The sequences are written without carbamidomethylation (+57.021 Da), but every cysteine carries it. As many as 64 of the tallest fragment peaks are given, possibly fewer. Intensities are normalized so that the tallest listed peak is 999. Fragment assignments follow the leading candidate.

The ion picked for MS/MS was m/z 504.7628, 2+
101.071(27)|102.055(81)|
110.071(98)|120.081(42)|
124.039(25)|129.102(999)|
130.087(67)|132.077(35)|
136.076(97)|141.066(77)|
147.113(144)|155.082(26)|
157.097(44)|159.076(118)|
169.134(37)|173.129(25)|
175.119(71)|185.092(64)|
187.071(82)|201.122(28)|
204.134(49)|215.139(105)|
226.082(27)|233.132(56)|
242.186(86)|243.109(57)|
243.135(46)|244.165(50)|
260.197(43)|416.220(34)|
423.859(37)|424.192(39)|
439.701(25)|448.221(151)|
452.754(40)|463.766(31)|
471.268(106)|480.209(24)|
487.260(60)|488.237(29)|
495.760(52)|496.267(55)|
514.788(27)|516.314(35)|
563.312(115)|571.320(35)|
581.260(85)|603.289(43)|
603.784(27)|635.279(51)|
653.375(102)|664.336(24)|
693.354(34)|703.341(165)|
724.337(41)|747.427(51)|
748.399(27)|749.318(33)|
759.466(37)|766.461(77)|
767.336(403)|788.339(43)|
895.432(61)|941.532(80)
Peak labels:
147.113: y1 +K
204.134: y2 +G
480.209: y4 +M(ox)E
581.260: y5 +T
767.336: y6 +W
895.432: y7 +K
448.221: y7^2
242.186: b2 +IK
129.102: y1-H2O
130.087: y1-NH3
703.341: y6-CH4SO
416.220: y7-CH4SO^2
495.760: precursor-H2O^2
102.055: immonium E
Assignment: IKWTM(ox)EGK
Match confidence: near certain, 99%
PTMs: oxidation on M5 | Molecular formula: C45H73N11O13S | Calculated mass: 1007.5110 Da | Precursor error: +0.0 ppm

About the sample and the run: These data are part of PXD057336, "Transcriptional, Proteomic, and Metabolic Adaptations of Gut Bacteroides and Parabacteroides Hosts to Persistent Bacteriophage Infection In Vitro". Enzyme used for proteolysis: trypsin. Mass spectrometer Orbitrap Exploris 480, fragmentation HCD.